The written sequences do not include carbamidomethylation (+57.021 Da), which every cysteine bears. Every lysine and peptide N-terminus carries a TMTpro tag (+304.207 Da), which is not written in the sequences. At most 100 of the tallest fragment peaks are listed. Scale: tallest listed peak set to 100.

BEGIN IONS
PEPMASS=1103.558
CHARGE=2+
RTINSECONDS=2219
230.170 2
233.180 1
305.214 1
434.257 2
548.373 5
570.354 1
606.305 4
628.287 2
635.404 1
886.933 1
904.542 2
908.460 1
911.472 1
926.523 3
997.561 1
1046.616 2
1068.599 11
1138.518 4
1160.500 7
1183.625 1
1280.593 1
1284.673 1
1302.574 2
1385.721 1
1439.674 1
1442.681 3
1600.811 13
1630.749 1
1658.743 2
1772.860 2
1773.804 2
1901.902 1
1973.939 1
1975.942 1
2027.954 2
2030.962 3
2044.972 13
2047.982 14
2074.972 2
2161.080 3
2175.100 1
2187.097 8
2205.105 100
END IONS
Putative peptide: EGDGSATTDAAPATSPK with a sodium ion in place of a proton (+21.982 Da) (unlocalised), 90%
Source protein: Neuromodulin (Gap43, P07936); Protein positions: 82-98
Peaks accounted for:
305.214,intact tag
434.257,b1
548.373,y2
606.305,b3
635.404,y3
886.933,y16++
904.542,y6
1046.616,y8
1160.500,b9
1183.625,y9
1284.673,y10
1302.574,b11
1385.721,y11
1600.811,y14
1630.749,a15
1658.743,b15
1772.860,y16

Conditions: Organism(s): Rattus norvegicus. Recorded for this sample: material: hippocampus; time: aged (70 weeks old at start); tmt mix: ethanol gavage and water gavage rats; fraction: 12. Cleaved with trypsin. Data were collected on Q Exactive HF.